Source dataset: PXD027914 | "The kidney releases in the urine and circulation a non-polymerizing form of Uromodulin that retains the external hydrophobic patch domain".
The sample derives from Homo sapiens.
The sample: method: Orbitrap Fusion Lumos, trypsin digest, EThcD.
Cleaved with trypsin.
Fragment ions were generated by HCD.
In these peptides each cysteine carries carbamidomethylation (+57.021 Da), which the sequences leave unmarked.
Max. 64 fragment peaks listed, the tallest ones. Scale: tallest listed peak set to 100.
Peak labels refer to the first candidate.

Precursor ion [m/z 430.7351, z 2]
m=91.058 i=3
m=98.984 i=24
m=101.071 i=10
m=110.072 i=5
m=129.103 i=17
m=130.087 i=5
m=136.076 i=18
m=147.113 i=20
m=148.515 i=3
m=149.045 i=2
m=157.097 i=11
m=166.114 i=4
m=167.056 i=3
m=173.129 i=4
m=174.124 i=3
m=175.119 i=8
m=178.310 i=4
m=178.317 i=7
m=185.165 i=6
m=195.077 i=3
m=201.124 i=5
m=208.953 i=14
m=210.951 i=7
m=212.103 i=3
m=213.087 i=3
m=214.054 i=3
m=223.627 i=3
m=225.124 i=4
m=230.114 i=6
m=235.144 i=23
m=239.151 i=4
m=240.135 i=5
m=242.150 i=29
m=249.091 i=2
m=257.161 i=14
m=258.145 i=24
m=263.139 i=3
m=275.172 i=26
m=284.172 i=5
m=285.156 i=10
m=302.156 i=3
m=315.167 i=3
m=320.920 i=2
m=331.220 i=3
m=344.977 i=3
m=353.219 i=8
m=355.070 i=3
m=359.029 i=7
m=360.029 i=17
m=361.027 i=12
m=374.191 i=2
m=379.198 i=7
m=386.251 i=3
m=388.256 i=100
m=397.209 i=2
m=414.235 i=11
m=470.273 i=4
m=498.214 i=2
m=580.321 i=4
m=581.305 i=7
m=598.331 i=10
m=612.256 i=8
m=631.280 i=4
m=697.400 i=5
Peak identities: 101.071 immonium Q, 110.072 immonium H, 129.103 y1-H2O, 130.087 y1-NH3, 136.076 immonium Y, 147.113 y1, 235.144 a2, 263.139 b2, 284.172 y2, 470.273 y4, 580.321 y5-H2O, 581.305 y5-NH3, 598.331 y5, 697.400 y6
Candidate: YVQSVHK
Reliability: fairly high
Monoisotopic mass: 859.4552 Da
Share of listed intensity explained: 23%
Bond coverage: 5 of 6
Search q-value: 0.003
Organism: Homo sapiens
Specificity: one end was not made by the enzyme
Order not shown by the fragments: S4-V5